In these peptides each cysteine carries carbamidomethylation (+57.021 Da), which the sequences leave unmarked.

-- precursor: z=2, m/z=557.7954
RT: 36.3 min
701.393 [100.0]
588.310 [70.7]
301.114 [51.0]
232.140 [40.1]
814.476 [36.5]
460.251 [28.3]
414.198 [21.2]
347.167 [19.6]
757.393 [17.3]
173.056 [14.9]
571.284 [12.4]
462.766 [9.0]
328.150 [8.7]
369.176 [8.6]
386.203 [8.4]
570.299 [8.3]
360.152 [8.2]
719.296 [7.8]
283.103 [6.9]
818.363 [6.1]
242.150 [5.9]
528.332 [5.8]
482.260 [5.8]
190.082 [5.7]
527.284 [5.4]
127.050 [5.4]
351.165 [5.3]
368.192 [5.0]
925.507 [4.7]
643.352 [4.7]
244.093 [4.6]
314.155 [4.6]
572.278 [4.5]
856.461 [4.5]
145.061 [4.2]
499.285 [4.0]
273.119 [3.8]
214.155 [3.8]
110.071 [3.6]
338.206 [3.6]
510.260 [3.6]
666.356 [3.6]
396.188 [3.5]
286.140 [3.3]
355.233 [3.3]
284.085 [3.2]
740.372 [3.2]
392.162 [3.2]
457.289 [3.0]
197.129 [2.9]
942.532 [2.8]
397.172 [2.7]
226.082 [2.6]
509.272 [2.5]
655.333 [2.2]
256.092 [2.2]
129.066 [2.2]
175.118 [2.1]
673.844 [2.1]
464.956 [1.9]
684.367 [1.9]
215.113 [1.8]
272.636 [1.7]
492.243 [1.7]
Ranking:
1. GDQLLQIDGR, probability 0.99
Mods: none; Calculated mass: 1113.5778 Da; Bonds covered: 8 of 9; Source protein: Syntenin-2 (SDCBP2, Q9H190); Residues: 149-158
Peak annotations:
- 701.393: y(6)
- 588.310: y(5)
- 301.114: b(3)
- 232.140: y(2)
- 814.476: y(7)
- 460.251: y(4)
- 414.198: b(4)
- 347.167: y(3)
- 173.056: b(2)
- 571.284: y(5)-NH3
- 462.766: y(8)-H2O(2+)
- 386.203: a(4)
- 570.299: y(5)-H2O
- 283.103: b(3)-H2O
- 242.150: QL internal
- 527.284: b(5)
- 925.507: y(8)-NH3
- 244.093: DQ internal
- 145.061: a(2)
- 499.285: a(5)
- 273.119: a(3)
- 214.155: QL-CO internal
- 510.260: b(5)-NH3
- 396.188: b(4)-H2O
- 286.140: IDG internal
- 355.233: QLL internal
- 284.085: b(3)-NH3
- 942.532: y(8)
- 397.172: b(4)-NH3
- 509.272: b(5)-H2O
- 175.118: y(1)
- 684.367: y(6)-NH3
- 215.113: y(2)-NH3

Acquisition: Sample source (organism): Homo sapiens. These are HCD spectra.